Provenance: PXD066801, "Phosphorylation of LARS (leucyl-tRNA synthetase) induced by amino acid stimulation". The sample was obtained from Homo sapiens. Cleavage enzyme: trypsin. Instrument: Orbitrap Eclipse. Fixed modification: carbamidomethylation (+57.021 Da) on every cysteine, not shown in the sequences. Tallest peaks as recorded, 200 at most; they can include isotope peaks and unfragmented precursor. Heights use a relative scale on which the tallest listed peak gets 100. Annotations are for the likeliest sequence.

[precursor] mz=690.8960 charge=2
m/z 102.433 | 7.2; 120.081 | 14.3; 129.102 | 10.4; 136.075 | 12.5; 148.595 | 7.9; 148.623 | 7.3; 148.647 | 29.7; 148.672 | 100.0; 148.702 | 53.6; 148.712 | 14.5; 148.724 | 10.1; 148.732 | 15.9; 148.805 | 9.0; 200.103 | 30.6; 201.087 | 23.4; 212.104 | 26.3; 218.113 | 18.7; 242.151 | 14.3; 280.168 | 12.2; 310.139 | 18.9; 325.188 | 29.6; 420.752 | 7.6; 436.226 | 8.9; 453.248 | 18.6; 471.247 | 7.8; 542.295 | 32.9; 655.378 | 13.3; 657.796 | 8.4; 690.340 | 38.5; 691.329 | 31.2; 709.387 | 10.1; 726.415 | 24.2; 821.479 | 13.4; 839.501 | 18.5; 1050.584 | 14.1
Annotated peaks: 129.10 y1-H2O | 542.30 b5 | 655.38 b6 | 709.39 y6-NH3 | 726.42 y6 | 821.48 y7-H2O | 839.50 y7
First choice: SVQQVIESHLLK, probability 60% or anything else, probability 40%
Observed mass: 1379.777 Da